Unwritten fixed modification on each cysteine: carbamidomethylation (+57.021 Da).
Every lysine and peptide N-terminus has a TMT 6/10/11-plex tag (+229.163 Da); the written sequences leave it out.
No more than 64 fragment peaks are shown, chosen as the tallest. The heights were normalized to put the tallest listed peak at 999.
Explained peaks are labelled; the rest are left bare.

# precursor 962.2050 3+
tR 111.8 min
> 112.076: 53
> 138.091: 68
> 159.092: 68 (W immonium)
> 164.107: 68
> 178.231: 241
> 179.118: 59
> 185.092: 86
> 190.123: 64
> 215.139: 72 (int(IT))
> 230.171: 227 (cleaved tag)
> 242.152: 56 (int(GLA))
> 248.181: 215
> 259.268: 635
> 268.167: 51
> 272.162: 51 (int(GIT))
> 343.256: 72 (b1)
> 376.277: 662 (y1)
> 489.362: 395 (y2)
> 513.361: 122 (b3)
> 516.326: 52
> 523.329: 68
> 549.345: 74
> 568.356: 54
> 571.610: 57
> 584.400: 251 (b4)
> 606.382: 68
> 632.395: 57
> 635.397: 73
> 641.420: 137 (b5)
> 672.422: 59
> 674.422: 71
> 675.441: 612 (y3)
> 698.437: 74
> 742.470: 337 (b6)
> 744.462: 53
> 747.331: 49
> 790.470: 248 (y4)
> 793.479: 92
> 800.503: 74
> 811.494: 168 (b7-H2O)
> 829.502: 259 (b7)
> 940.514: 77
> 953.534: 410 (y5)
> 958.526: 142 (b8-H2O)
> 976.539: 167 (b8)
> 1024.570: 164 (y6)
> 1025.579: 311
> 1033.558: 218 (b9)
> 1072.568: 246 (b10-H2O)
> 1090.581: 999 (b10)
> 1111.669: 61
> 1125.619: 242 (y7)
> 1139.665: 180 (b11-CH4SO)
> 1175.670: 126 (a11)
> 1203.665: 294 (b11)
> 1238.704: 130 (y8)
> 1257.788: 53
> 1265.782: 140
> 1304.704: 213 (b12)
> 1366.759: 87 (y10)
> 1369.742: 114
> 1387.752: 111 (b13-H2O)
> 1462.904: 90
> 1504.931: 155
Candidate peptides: {"IGLAGTSM[Oxidation]GGITTLGALTAYDWIK": 0.99}
Mods: oxidation on M8
Precursor error: +3.8 ppm
Bond coverage: 20 of 23
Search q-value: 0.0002

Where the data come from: The material is from Bacillus subtilis PY79. Conditions of this sample: strain: PY79; material: mature spores; extract: high pH reversed-phase peptide fraction; fraction: 7. The proteins underwent trypsin digestion. The experiment used Orbitrap Fusion as its mass spectrometer.